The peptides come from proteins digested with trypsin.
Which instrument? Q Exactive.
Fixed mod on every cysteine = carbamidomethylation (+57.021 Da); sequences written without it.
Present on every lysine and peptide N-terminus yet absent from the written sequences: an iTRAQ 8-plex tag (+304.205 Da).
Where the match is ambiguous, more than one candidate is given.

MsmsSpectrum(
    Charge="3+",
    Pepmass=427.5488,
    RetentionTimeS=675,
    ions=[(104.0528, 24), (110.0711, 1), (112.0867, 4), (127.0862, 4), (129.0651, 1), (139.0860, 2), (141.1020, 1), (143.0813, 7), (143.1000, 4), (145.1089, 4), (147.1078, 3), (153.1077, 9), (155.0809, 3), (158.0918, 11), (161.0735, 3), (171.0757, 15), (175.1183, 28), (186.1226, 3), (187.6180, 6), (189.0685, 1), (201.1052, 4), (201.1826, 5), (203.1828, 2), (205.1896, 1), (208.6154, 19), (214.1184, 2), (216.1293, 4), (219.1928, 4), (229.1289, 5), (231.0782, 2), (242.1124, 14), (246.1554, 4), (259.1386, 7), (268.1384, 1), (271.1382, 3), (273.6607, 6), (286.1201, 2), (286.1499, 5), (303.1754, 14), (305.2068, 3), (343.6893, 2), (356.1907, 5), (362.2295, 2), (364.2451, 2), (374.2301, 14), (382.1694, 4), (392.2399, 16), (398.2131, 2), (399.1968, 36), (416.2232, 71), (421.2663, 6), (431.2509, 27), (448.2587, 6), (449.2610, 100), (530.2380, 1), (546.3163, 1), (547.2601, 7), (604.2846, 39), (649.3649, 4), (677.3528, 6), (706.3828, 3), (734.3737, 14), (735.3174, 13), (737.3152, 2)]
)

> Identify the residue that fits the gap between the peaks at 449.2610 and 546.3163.
The peaks are 97.0553 apart, matching proline (P) with residue mass 97.0528.

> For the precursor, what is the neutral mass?
In daltons, 1279.625, from (m/z − 1.00728) × 3.

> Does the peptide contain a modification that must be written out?
Yes, specifically oxidation on P7.

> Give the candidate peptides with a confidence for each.
SGPMGMP(ox)GAR
Certainty: 99%
Close rivals: -

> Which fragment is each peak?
{"175.1183": "y1", "246.1554": "y2", "303.1754": "y3", "416.2232": "y4", "208.6154": "y4²⁺", "547.2601": "y5", "604.2846": "y6", "735.3174": "y7", "392.2399": "b1", "449.2610": "b2", "546.3163": "b3", "677.3528": "b4", "734.3737": "b5", "158.0918": "y1-NH3", "229.1289": "y2-NH3", "286.1499": "y3-NH3", "398.2131": "y4-H2O", "399.1968": "y4-NH3", "530.2380": "y5-NH3", "431.2509": "b2-H2O", "364.2451": "a1", "421.2663": "a2", "706.3828": "a5", "127.0862": "internal GP-CO", "129.0651": "internal GA", "143.0813": "internal P(ox)G-CO", "155.0809": "internal GP", "161.0735": "internal MG-CO", "171.0757": "internal P(ox)G", "189.0685": "internal MG", "242.1124": "internal P(ox)GA", "286.1201": "internal GPM", "104.0528": "imm M", "112.0867": "imm R-NH3"}

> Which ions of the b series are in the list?
b1, b2, b3, b4 and b5.

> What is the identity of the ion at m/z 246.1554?
The peak at m/z 246.1554 is assigned to y2, which represents the last 2 residues (AR), charge 1+.

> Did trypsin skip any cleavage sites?
Count: 0.